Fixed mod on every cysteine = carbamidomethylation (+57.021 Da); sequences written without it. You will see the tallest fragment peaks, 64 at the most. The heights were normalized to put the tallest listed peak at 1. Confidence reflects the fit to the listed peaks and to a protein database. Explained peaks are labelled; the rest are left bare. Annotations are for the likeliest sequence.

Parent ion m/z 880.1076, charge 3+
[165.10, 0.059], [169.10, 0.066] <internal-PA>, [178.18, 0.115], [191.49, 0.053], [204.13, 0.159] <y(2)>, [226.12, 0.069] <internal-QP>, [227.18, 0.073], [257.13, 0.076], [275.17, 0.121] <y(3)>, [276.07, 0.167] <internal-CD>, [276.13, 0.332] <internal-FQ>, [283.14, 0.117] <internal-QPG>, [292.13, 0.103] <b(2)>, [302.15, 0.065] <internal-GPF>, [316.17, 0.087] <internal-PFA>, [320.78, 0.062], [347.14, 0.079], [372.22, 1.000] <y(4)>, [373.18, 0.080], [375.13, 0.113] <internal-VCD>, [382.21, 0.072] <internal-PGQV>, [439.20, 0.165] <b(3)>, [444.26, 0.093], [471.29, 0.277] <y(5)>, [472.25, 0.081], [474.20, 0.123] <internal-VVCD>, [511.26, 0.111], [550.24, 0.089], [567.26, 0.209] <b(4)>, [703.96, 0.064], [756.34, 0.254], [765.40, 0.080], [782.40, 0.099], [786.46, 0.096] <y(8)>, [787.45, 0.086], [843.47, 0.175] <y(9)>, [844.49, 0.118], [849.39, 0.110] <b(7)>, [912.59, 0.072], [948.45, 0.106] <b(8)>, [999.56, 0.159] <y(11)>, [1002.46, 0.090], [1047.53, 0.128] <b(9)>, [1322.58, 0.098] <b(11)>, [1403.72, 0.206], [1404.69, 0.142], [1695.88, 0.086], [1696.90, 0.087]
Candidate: QYFQPGQVVCDVFAGVGPFAVPAGK
Confidence: 98%
Molecular formula: C123H180N30O33S; Calculated mass: 2637.3050 Da; Mass error: -1.5 ppm; Intensity explained: 64%; Backbone bonds with an ion: 14 of 24; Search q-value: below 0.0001; Source protein: tRNA (guanine(37)-N(1))-methyltransferase (TRM5, P38793); Residues: 274-298; Organism: Saccharomyces cerevisiae; Neutral mass: 2637.301 Da; Residues whose order the peaks leave open: Q1-Y2, P5-Q7, C10-D11, V12-A14, G15-V16, P18-A20, G24-K25

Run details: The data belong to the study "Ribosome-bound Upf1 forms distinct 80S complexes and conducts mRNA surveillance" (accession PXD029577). The analysed material came from Saccharomyces cerevisiae. The sample: method: Orbitrap Fusion Lumos, C-terminal FLAG tag dataset. The protease used was trypsin.